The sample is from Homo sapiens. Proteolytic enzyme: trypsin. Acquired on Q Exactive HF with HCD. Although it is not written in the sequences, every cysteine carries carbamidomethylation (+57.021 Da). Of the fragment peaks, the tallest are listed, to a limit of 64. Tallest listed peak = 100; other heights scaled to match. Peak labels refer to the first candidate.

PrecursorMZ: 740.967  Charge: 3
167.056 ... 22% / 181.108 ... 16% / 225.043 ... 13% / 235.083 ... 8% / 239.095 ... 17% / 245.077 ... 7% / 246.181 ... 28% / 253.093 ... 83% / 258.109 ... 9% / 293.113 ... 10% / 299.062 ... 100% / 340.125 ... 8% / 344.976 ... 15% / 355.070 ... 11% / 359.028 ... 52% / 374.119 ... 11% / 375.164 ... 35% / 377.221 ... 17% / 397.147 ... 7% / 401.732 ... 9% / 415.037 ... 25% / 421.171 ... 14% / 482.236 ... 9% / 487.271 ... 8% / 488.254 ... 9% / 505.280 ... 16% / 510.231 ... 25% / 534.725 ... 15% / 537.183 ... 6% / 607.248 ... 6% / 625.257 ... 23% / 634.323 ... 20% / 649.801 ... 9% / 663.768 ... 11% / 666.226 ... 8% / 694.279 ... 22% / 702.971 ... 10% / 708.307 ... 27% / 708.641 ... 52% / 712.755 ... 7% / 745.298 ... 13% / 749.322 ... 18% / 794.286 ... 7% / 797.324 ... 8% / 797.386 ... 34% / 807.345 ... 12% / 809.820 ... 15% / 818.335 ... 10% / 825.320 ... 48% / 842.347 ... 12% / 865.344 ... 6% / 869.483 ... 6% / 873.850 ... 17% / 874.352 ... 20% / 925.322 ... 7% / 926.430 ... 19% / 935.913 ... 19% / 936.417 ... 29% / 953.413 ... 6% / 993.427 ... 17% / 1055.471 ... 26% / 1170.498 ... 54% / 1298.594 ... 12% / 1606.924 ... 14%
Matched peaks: [(235.083, "b2-H2O"), (245.077, "int(DE)"), (246.181, "y2"), (253.093, "b2"), (258.109, "int(EQ)"), (293.113, "int(EY)"), (340.125, "b3"), (374.119, "int(DEE)"), (377.221, "y3"), (397.147, "b4"), (421.171, "int(YEQ)"), (482.236, "a5"), (487.271, "y4-H2O"), (488.254, "y4-NH3"), (505.280, "y4"), (510.231, "b5"), (534.725, "b10-H3PO4++"), (537.183, "int(DEEY)"), (607.248, "b6-H2O"), (625.257, "b6"), (634.323, "y5"), (649.801, "y10++"), (663.768, "b12-H3PO4++"), (694.279, "b7-H3PO4"), (708.307, "precursor-H3PO4+++"), (708.641, "precursor-H3PO4+++ 13C"), (712.755, "b12++"), (745.298, "b13-H3PO4++"), (794.286, "b13++"), (797.386, "y6"), (807.345, "y13-H3PO4++"), (809.820, "b14-H3PO4++"), (825.320, "b8-H3PO4"), (873.850, "b15-H3PO4++"), (874.352, "b15-H3PO4++ 13C"), (926.430, "y7"), (935.913, "y16-H3PO4++"), (936.417, "y16-H3PO4++ 13C"), (953.413, "b9-H3PO4"), (993.427, "y17-H3PO4++"), (1055.471, "y8"), (1170.498, "y9"), (1298.594, "y10")]
Peptide candidates:
1. HDSGLDS(ph)MKDEEYEQMVK	almost certain, 99%
PTMs: phosphorylation on S7; Chemical formula: C88H138N23O38PS2; Calculated monoisotopic mass: 2219.8752 Da; Backbone bonds with an ion: 14 of 17; Protein: NF-kappa-B inhibitor alpha (NFKBIA, P25963); Species: Homo sapiens; Precursor neutral mass: 2219.879 Da; Stretches of unproven order: H1-D2, S7-M8, V17-K18